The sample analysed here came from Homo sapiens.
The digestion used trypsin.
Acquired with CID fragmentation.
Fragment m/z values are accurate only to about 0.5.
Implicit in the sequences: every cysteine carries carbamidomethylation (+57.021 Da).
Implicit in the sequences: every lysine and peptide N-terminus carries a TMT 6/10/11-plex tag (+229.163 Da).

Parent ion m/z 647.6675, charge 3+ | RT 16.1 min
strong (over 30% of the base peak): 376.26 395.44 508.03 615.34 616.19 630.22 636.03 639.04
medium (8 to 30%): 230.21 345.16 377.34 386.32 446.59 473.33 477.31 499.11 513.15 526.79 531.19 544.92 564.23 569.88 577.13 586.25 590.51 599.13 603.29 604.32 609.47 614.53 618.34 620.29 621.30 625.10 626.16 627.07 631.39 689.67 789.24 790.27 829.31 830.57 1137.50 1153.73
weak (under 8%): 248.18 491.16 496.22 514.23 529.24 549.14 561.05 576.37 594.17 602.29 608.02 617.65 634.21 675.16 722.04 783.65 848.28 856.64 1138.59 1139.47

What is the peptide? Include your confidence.
YDMYSYVWDIK (near certain, 98%)

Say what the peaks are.
b3 = 639.04; b2 = 508.03; y1 = 376.26; y4++ = 395.44; y1 isotope = 377.34; y6++ or b6++ = 526.79; y3-H2O = 586.25; y7 = 1139.47; b7++ = 576.37

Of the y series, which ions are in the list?
y1, y4 and y7.